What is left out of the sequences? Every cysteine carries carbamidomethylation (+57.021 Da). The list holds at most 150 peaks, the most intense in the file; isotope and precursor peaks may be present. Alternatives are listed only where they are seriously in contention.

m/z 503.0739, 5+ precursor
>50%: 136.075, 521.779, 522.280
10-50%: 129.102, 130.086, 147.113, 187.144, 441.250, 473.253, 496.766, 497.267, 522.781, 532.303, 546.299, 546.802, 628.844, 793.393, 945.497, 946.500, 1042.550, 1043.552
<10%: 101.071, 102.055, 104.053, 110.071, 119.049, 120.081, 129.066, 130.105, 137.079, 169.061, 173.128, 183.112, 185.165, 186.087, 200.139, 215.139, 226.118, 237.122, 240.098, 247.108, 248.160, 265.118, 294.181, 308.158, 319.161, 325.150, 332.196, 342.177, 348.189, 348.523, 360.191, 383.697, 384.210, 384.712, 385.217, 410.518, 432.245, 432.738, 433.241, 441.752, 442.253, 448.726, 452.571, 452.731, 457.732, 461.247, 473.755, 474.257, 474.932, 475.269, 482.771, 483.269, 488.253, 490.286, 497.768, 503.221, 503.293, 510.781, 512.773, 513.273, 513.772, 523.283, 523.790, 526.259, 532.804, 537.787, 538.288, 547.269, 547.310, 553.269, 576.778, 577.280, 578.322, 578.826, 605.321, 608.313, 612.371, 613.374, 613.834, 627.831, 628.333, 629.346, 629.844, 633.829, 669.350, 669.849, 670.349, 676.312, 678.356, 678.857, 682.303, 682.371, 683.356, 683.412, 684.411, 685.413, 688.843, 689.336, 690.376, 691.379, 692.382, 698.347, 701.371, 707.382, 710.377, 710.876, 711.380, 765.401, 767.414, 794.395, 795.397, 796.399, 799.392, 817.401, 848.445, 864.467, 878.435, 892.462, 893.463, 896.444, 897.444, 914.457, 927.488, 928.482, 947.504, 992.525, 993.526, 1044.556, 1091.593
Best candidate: unidentified
Neutral mass: 2510.333 Da

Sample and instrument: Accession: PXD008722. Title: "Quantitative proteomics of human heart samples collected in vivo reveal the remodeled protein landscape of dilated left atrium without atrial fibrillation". Organism: Homo sapiens. Conditions of this sample: material: right atrium biopsy; clinical group: mitral valve regurgitation; fraction: 2. Proteolytic enzyme: trypsin. Instrument: Q Exactive, HCD.